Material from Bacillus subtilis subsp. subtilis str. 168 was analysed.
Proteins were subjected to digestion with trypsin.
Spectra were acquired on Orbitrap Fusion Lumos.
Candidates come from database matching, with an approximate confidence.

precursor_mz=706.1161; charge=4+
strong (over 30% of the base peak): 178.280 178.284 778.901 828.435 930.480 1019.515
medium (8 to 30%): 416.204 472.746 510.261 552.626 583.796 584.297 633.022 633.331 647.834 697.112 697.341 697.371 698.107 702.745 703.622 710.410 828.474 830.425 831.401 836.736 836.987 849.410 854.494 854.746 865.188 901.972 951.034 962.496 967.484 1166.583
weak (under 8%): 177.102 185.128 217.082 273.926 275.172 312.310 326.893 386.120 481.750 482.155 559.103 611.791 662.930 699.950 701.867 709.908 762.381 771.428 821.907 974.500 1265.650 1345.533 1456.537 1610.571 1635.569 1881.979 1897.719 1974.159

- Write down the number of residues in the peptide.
  24 residues in total.

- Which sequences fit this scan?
  RFTIDESLGFVYVDLVHPETLDQK (99%)

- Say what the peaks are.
  275.172: y2; 830.425: y7; 967.484: y8; 647.834: y11(2+); 697.371: y12(2+); 778.901: y13(2+); 828.435: y14(2+); 552.626: y14(3+); 901.972: y15(2+); 930.480: y16(2+); 633.331: b5; 762.381: b6; 849.410: b7; 962.496: b8; 481.750: b8(2+); 1019.515: b9; 510.261: b9(2+); 1166.583: b10; 583.796: b10(2+); 1265.650: b11; 821.907: b14(2+); 831.401: b7-18; 416.204: b7-18(2+); 472.746: b8-18(2+); 217.082: int. ES; 584.297: b10(2+) iso1

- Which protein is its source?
  Sulfur carrier protein FdhD (fdhD, P39756), residues 73 to 96.

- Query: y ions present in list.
  y2, y7, y8, y11, y12, y13, y14, y15 and y16.